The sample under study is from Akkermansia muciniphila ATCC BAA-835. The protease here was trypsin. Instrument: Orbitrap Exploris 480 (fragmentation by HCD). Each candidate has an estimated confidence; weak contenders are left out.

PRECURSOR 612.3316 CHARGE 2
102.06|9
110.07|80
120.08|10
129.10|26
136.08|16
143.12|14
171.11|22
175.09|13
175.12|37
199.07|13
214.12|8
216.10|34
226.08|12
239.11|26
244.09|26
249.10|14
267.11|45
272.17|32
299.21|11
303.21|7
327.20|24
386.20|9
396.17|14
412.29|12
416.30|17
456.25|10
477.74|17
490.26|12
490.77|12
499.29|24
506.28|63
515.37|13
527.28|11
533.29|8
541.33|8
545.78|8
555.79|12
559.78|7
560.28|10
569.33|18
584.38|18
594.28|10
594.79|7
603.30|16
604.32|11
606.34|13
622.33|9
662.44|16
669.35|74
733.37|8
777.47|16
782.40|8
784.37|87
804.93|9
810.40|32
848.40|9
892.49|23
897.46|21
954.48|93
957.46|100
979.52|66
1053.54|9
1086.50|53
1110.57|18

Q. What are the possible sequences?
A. LGVGIDYPHPR
Estimated probability: 99%

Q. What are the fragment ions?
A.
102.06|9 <unassigned>
110.07|80 <H immonium>
120.08|10 <unassigned>
129.10|26 <unassigned>
136.08|16 <Y immonium>
143.12|14 <a2>
171.11|22 <b2>
175.09|13 <unassigned>
175.12|37 <y1>
199.07|13 <unassigned>
214.12|8 <GVG internal>
216.10|34 <unassigned>
226.08|12 <unassigned>
239.11|26 <unassigned>
244.09|26 <unassigned>
249.10|14 <unassigned>
267.11|45 <unassigned>
272.17|32 <y2>
299.21|11 <a4>
303.21|7 <unassigned>
327.20|24 <b4>
386.20|9 <unassigned>
396.17|14 <unassigned>
412.29|12 <unassigned>
416.30|17 <unassigned>
456.25|10 <unassigned>
477.74|17 <y8^2>
490.26|12 <unassigned>
490.77|12 <unassigned>
499.29|24 <unassigned>
506.28|63 <y4>
515.37|13 <unassigned>
527.28|11 <y9^2>
533.29|8 <unassigned>
541.33|8 <unassigned>
545.78|8 <unassigned>
555.79|12 <y10^2>
559.78|7 <unassigned>
560.28|10 <unassigned>
569.33|18 <unassigned>
584.38|18 <unassigned>
594.28|10 <unassigned>
594.79|7 <unassigned>
603.30|16 <unassigned>
604.32|11 <unassigned>
606.34|13 <unassigned>
622.33|9 <unassigned>
662.44|16 <unassigned>
669.35|74 <y5>
733.37|8 <unassigned>
777.47|16 <unassigned>
782.40|8 <unassigned>
784.37|87 <y6>
804.93|9 <unassigned>
810.40|32 <unassigned>
848.40|9 <unassigned>
892.49|23 <unassigned>
897.46|21 <y7>
954.48|93 <y8>
957.46|100 <unassigned>
979.52|66 <unassigned>
1053.54|9 <y9>
1086.50|53 <unassigned>
1110.57|18 <y10>

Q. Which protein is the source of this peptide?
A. Type III pantothenate kinase (coaX, B2UQS1), residues 82 to 92.

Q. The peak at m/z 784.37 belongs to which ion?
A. The peak at m/z 784.37 belongs to y6, i.e. the last 6 residues (DYPHPR), charge 1+.